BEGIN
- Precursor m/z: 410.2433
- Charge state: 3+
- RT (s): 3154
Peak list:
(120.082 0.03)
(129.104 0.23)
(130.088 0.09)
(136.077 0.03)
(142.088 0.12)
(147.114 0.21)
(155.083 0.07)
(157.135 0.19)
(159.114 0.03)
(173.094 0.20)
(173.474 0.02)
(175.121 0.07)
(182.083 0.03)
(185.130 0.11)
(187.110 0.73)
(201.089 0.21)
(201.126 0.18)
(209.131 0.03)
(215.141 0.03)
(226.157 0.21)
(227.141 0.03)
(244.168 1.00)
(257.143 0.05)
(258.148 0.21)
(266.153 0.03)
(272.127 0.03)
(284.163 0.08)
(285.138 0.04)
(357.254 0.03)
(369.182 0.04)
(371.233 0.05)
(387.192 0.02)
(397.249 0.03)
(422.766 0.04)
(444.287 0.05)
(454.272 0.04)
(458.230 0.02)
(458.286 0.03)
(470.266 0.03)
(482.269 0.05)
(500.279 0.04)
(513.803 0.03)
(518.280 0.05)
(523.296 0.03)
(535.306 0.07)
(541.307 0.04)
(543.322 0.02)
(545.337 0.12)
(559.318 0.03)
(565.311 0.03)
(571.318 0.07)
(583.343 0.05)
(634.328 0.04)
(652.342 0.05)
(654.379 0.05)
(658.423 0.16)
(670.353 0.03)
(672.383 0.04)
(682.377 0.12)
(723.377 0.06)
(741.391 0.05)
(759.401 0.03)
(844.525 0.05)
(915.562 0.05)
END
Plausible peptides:
- IAEAK[Carboxymethyl]LTSIPK 75%
Fragment annotation: y2 244.168, y1-H2O 129.104, y1 147.114, y2-H2O 226.157, a2 157.135, y6 658.423, y5 545.337, b2 185.130, y1-NH3 130.088, b5 571.318, y8 915.562, internal-AK[Carboxymethyl]L 371.233, y7 844.525, y4 444.287, internal-EAK[Carboxymethyl]L 500.279, y7++ 422.766, internal-EAK[Carboxymethyl]-H2O 369.182, y3 357.254, internal-AEA 272.127, y9-H2O++ 513.803, y2-NH3 227.141, y8++ 458.286, a5 543.322, internal-AEAK[Carboxymethyl] 458.230, internal-EAK[Carboxymethyl] 387.192

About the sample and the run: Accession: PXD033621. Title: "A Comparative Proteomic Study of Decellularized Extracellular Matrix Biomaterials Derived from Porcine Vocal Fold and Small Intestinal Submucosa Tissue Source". The sample analysed here came from Sus scrofa. The sample: material: small intestinal submucosa; treatment: decellularized (commercial). Peptides were produced with trypsin as the protease. MS used: Orbitrap Fusion.